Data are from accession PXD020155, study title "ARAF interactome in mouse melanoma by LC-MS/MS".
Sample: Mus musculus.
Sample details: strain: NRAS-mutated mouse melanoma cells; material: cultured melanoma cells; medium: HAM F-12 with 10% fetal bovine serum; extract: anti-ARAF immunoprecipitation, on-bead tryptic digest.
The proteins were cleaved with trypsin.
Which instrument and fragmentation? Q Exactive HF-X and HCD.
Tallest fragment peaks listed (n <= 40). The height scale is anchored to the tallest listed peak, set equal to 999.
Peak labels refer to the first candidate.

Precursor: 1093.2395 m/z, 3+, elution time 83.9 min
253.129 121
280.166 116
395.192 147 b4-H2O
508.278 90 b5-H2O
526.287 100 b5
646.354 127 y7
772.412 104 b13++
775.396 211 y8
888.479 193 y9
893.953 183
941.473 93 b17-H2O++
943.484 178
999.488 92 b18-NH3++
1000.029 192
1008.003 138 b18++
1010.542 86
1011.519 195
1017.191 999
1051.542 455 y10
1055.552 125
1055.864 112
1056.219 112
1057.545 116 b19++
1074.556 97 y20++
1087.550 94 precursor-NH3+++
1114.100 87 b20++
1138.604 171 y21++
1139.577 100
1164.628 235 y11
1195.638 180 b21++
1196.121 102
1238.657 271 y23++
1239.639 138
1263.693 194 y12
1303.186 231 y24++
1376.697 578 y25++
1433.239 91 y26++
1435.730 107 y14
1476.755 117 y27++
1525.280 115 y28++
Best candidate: LDPSIFESLQKERVEAGDVIYIEANSGAVK
Est. probability: 0.99
Matched intensity: 62%; Cleavages seen: 16 of 29; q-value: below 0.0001; Protein: RuvB-like 1 (Ruvbl1, P60122); Species: Mus musculus; Precursor neutral mass: 3276.697 Da; Stretches of unproven order: L1-D2, S8-L9, K11-R13, V14-A16, G17-D18, A24-K30